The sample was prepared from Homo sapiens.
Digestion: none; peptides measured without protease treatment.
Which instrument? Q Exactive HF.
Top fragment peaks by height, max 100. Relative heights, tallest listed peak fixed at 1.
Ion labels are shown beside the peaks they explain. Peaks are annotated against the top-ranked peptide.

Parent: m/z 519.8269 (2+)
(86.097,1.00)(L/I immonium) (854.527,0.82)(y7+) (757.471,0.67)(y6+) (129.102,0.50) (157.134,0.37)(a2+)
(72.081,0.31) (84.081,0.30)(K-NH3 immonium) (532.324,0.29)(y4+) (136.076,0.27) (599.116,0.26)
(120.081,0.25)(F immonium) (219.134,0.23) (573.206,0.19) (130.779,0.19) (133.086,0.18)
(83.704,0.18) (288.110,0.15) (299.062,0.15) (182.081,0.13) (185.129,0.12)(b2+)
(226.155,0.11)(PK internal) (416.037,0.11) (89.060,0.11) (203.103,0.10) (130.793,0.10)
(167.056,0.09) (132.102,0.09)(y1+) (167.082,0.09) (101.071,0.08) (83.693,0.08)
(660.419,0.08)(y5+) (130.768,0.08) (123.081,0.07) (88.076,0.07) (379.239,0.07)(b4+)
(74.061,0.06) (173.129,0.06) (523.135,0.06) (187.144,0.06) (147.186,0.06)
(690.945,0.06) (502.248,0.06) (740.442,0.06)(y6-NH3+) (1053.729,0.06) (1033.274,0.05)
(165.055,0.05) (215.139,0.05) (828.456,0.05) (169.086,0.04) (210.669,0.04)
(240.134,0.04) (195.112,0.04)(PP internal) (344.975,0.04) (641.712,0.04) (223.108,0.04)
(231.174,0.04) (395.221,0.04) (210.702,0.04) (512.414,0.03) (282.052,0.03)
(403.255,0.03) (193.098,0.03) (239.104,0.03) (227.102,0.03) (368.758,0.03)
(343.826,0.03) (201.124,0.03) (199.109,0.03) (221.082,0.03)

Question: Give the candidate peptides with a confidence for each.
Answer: ALPPKPRFL
Posterior probability: 0.99

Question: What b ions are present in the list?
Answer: b2 and b4.

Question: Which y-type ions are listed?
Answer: y1, y4, y5, y6 and y7.